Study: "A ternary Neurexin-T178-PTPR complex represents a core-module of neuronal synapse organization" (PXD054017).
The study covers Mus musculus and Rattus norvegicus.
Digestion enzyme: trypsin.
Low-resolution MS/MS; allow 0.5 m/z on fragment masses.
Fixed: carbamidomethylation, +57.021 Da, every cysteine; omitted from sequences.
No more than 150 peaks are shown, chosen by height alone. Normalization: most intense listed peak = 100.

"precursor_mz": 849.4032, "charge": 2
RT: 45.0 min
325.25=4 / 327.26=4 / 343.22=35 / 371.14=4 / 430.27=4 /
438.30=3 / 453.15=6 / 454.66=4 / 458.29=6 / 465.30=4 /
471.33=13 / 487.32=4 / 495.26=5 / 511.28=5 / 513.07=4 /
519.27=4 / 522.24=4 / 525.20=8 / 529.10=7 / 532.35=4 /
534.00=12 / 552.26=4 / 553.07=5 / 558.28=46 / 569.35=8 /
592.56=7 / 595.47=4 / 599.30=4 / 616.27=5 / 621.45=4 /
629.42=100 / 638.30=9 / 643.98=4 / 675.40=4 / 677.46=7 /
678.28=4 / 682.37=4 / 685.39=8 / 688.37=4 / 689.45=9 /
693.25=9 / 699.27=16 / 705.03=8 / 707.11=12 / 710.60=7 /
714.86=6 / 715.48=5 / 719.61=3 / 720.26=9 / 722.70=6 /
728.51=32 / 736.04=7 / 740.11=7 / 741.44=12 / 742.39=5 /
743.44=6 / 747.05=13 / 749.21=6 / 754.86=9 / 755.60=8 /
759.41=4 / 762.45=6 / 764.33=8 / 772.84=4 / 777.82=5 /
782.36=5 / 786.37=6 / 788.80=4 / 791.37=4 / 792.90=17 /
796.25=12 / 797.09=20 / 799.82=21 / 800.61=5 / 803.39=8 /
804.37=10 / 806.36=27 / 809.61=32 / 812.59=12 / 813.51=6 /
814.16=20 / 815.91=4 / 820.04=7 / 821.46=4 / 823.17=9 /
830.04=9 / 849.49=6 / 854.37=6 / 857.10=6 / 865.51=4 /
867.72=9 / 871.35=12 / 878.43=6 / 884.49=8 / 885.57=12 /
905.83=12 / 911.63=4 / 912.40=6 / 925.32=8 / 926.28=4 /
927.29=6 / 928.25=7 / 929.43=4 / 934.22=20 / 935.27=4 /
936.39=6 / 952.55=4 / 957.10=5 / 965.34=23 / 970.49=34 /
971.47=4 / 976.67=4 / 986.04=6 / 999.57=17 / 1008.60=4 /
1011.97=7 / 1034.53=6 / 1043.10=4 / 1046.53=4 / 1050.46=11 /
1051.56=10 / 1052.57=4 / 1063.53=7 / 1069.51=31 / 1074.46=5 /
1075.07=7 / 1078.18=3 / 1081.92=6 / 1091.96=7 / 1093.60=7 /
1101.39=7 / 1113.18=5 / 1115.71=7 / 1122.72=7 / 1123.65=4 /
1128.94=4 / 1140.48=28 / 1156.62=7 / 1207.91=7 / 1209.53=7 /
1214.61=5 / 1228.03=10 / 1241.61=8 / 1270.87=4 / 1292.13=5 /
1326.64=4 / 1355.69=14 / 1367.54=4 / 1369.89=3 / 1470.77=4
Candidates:
#1 [Formyl]-AWGNNQDGVVASQPAR [0.90]
Modified residues: formylation on the N-terminus; Elemental formula: C71H108N24O25; Monoisotopic mass: 1696.7917 Da; Precursor error: +0.1 ppm; Share of listed intensity explained: 33%; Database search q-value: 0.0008; Precursor neutral mass: 1696.792 Da
Identified fragments: y6+ 629.42; y5+ 558.28; y3+ or b3+ 343.22; b9+ 970.49; y7+ 728.51; b10+ 1069.51; b11+ 1140.48; y10+ 999.57; b6+ 699.27; y13+ 1355.69; y4+ 471.33; b7-H2O+ 796.25; b8+ 871.35; y14++ 707.11; y12+ 1241.61; y9+ 884.49; b12-H2O+ 1209.53; b8-NH3+ 854.37; a7+ 786.37; b6-NH3+ 682.37; b9+ isotope 971.47